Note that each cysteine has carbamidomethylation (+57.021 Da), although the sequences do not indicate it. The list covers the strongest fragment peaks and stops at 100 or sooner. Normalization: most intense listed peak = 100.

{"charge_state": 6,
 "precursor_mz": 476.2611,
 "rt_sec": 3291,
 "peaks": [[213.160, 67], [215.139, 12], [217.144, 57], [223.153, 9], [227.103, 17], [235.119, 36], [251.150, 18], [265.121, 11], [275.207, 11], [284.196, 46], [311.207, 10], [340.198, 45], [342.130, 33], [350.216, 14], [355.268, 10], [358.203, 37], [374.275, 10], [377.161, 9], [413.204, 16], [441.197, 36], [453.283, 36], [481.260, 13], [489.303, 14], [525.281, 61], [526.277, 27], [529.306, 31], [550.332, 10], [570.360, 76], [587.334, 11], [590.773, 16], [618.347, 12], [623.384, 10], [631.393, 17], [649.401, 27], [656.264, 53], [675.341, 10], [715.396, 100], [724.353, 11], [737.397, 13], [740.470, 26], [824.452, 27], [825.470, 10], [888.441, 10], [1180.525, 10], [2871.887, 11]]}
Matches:
#1 VVLHSIVPVGRDPHEYEPLPEDVKK (probable)
Molecular formula: C130H206N34O38 | Share of listed intensity explained: 44% | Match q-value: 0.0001 | Source protein: Metal ABC transporter substrate-binding lipoprotein SloC (sloC, Q9KIJ3) | Protein positions: 51-75
Labelled peaks: 275.207 [y2], 374.275 [y3], 489.303 [y4], 618.347 [y5], 715.396 [y6], 358.203 [y6^2], 649.401 [b6], 631.393 [b6-H2O], 570.360 [b11-H2O^2], 342.130 [internal PED], 350.216 [internal VLH], 441.197 [internal PEDV], 525.281 [internal PVGRD], 656.264 [internal PHEYE]

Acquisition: Species: Streptococcus mutans serotype C. Recorded for this sample: material: cytoplasmic membrane; medium: Terleckyj defined medium; genotype: srtA deletion. Proteins were proteolysed with trypsin. These spectra were measured on Q Exactive HF.